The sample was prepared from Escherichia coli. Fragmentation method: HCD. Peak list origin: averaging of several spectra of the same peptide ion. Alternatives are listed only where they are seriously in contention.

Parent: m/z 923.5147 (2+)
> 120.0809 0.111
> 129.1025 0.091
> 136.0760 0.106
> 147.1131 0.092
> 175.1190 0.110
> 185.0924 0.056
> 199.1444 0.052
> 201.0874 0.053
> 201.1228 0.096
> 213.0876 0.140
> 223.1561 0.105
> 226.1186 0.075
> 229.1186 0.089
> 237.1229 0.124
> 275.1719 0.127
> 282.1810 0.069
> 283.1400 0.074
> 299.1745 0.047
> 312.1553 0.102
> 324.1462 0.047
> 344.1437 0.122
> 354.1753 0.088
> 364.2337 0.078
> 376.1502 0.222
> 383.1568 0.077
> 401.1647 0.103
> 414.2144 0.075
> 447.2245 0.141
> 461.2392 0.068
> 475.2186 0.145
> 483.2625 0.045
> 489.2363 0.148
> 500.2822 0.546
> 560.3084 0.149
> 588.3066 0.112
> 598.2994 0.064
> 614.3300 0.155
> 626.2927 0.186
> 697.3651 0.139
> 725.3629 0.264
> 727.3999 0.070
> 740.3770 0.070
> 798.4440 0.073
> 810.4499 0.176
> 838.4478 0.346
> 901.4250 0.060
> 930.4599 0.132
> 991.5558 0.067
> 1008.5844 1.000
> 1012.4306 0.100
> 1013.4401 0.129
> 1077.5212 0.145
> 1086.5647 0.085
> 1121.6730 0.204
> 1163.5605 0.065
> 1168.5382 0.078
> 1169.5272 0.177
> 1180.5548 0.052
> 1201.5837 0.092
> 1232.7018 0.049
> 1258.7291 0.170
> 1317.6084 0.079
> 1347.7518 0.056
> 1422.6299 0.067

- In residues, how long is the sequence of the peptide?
  Length: 17 residues.

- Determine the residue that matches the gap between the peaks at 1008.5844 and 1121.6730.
  Observed 113.0886, residue mass 113.0841, matched to leucine or isoleucine (L/I).

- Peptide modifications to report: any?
  No, nothing to report.

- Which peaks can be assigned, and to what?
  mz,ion
147.1131,y1
275.1719,y3
500.2822,y5
614.3300,y6
798.4440,y8
1008.5844,y10
1121.6730,y11
1258.7291,y12
312.1553,b3
475.2186,b4
588.3066,b5
725.3629,b6
838.4478,b7
560.3084,b10 2+
1232.7018,b11
129.1025,y1-H2O
201.1228,y2-NH3
483.2625,y5-NH3
991.5558,y10-NH3
447.2245,a4
697.3651,a6
810.4499,a7
185.0924,int(PD-CO)
213.0876,int(PD)
226.1186,int(PQ)
282.1810,int(PLA)
283.1400,int(PQG)
299.1745,int(ALN)
354.1753,int(PQGA)
364.2337,int(IHL)
376.1502,int(PDY)
414.2144,int(YIH)
489.2363,int(PDYI)
626.2927,int(PDYIH)
136.0760,imm. Y

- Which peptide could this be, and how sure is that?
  {"VPDYIHLPLALNPQGAK": "very strong, 99%"}

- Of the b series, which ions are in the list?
  b3, b4, b5, b6, b7, b10 and b11.

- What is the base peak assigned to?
  m/z 1008.5844 is y10: the last 10 residues (PLALNPQGAK), charge 1+.

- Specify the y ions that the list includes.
  y1, y3, y5, y6, y8, y10, y11 and y12.

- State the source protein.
  Glutamyl-Q tRNA(Asp) synthetase (gluQ, P27305), residues 222 to 238.